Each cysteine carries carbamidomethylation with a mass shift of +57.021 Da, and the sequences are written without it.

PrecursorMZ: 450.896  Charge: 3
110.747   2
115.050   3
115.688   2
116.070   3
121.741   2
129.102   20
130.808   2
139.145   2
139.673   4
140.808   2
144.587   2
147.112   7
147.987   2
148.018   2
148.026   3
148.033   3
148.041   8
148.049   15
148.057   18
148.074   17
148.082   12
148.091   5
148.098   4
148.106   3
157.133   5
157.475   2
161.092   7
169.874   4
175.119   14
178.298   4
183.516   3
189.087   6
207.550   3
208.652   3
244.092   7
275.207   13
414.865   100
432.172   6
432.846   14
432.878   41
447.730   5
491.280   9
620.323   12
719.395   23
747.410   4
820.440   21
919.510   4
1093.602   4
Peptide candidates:
1) TSNEVTVETDKK (99%)
PTMs: none
Chemical formula: C55H95N15O24
Calculated mass: 1349.6674 Da
Explained intensity: 28%
Cleavages seen: 8 of 11
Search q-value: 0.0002
Protein: Protein FAM114A2 (FAM114A2, Q9NRY5)
Organism: Homo sapiens
Observed mass: 1349.666 Da
Stretches of unproven order: T1-S2, N3-E4, T9-D10
Annotated peaks:
| m/z | ion |
|---|---|
| 129.102 | y1-H2O |
| 147.112 | y1 |
| 161.092 | a2 |
| 189.087 | b2 |
| 275.207 | y2 |
| 432.172 | b4 |
| 491.280 | y4 |
| 620.323 | y5 |
| 719.395 | y6 |
| 820.440 | y7 |
| 919.510 | y8 |

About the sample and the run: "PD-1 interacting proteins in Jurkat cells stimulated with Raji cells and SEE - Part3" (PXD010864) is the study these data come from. Organism: Homo sapiens. The digestion used trypsin. Spectra from Orbitrap Fusion Lumos. These are deconvoluted peaks, so an ion of higher charge, the precursor included, can appear at its 1+ m/z.